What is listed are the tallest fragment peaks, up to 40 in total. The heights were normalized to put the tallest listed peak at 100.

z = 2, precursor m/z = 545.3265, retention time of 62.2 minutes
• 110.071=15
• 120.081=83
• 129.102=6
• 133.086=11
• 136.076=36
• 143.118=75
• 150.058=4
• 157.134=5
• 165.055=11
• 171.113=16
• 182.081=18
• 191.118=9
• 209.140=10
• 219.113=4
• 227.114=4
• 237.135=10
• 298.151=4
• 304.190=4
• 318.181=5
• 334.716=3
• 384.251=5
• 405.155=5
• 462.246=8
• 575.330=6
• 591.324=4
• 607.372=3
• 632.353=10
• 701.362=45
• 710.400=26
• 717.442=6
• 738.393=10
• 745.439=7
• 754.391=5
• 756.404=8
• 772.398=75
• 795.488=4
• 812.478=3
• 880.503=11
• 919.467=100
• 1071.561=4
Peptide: HVFKLVALY [probable]
Calculated monoisotopic mass: 1088.6383 Da | Share of listed intensity explained: 27% | Cleavages seen: 3 of 8 | From protein: Piezo-type mechanosensitive ion channel component 1 (PIEZO1, Q92508) | Observed mass: 1088.638 Da
Matched peaks:
• 110.071=15 imm(H)
• 120.081=83 imm(F)
• 129.102=6 none
• 133.086=11 none
• 136.076=36 imm(Y)
• 143.118=75 none
• 150.058=4 none
• 157.134=5 none
• 165.055=11 none
• 171.113=16 none
• 182.081=18 y1
• 191.118=9 none
• 209.140=10 a2
• 219.113=4 none
• 227.114=4 none
• 237.135=10 b2
• 298.151=4 none
• 304.190=4 b5-H2O^2
• 318.181=5 none
• 334.716=3 none
• 384.251=5 none
• 405.155=5 none
• 462.246=8 none
• 575.330=6 none
• 591.324=4 none
• 607.372=3 b5-H2O
• 632.353=10 none
• 701.362=45 none
• 710.400=26 none
• 717.442=6 none
• 738.393=10 none
• 745.439=7 none
• 754.391=5 none
• 756.404=8 none
• 772.398=75 none
• 795.488=4 b7
• 812.478=3 none
• 880.503=11 none
• 919.467=100 none
• 1071.561=4 none
Likely also present: GIFASRLYY (2+, m/z 545.29): b2 171.113, b3 318.181, b6 632.353, y5 701.362, b7 745.439, y6 772.398, y7 919.467

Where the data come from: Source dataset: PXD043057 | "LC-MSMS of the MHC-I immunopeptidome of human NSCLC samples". This sample is of Homo sapiens origin. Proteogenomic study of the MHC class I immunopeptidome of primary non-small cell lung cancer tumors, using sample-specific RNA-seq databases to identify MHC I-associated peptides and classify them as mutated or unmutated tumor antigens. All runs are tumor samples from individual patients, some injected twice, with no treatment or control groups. Sample conditions: material: lung tumor tissue; clinical group: non-small cell lung carcinoma; extract: MHC class I immunoprecipitation (W6/32), eluted peptides. Digestion: none; peptides measured without protease treatment. Mass spectrometer: orbitrap.